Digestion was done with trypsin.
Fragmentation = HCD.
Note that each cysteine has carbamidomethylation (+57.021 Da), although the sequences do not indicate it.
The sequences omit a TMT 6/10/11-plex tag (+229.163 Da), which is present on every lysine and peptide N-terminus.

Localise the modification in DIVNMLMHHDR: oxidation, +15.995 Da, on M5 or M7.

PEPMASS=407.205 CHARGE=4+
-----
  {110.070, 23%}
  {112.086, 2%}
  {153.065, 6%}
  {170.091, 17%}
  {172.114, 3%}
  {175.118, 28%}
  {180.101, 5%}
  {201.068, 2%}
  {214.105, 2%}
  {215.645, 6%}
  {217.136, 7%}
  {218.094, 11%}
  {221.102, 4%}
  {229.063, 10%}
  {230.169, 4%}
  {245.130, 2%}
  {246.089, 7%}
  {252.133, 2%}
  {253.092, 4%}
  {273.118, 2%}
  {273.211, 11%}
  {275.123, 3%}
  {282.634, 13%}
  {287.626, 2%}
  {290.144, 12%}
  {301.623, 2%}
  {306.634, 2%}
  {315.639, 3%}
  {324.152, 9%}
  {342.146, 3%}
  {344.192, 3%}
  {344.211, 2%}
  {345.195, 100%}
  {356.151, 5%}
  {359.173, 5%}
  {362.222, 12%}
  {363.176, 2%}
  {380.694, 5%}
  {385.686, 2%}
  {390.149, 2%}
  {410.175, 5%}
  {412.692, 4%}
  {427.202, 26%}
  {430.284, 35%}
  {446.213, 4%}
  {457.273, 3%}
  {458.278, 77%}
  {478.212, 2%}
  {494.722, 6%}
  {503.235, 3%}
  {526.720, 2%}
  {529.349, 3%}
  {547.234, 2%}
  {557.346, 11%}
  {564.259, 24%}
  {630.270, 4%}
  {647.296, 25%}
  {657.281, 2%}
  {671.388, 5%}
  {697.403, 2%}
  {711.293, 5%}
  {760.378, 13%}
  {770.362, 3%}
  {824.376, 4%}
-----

The site is M7, and the peptide is written DIVNMLM[+15.9949]HHDR. y5 2+ at 356.151, y6 2+ at 412.692 and y5 at 711.293 can be explained by M7 but not by M5.

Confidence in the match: almost certain
Identified fragments: 175.118 = y1, 290.144 = y2, 427.202 = y3, 214.105 = y3 2+, 564.259 = y4, 282.634 = y4 2+, 711.293 = y5, 356.151 = y5 2+, 824.376 = y6, 412.692 = y6 2+, 478.212 = y7 2+, 345.195 = b1, 458.278 = b2, 557.346 = b3, 671.388 = b4, 273.118 = y2-NH3, 410.175 = y3-NH3, 547.234 = y4-NH3, 647.296 = y5-CH4SO, 324.152 = y5-CH4SO 2+, 760.378 = y6-CH4SO, 380.694 = y6-CH4SO 2+, 446.213 = y7-CH4SO 2+, 526.720 = y8-NH3 2+, 430.284 = a2, 529.349 = a3, 217.136 = int ML-CO, 218.094 = int NM-CO, 245.130 = int ML, 246.089 = int NM, 253.092 = int HD, 275.123 = int HH, 359.173 = int NML, 390.149 = int HHD, 110.070 = Imm-H, 112.086 = Imm-R-NH3, 230.169 = whole tag